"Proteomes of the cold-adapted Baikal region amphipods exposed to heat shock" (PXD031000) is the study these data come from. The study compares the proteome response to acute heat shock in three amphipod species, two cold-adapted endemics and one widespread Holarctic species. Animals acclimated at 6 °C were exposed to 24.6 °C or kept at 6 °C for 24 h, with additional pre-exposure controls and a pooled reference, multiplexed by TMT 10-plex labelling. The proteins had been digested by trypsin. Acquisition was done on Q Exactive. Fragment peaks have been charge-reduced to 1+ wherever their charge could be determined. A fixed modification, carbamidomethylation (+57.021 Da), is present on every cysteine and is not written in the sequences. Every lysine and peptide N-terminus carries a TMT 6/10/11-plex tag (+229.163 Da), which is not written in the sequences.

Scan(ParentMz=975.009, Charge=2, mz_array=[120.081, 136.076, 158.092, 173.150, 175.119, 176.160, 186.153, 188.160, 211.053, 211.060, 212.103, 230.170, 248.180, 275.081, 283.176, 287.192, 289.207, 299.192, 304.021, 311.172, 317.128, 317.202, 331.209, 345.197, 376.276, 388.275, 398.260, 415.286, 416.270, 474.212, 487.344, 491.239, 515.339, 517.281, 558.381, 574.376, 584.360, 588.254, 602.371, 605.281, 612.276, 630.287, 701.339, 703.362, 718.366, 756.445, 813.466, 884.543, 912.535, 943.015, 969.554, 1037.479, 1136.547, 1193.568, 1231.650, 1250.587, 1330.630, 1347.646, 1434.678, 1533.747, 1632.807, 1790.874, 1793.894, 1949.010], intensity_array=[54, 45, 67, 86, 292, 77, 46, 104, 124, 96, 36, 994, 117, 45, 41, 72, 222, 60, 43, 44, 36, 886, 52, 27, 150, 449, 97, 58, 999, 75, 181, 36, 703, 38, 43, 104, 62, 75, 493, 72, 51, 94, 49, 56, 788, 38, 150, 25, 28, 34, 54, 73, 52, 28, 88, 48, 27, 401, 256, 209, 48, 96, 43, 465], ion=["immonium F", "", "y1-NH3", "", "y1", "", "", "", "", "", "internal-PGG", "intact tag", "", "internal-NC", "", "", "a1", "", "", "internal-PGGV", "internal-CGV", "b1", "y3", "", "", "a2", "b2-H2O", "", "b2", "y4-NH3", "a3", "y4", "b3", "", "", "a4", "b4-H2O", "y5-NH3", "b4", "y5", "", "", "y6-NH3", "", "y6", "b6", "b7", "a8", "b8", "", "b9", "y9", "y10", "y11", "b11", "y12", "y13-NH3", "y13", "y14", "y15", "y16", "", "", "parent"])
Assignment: SVVSPGGVGFDINCGVR
How sure: 99%
Modifications: only the fixed ones
Chemical formula: C81[13C]4H138N23[15N]O26S
Matched intensity: 85%
Backbone bonds with an ion: 14 of 16
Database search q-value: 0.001
Neutral mass: 1948.003 Da
Residues whose order the peaks leave open: F10-D11, G15-V16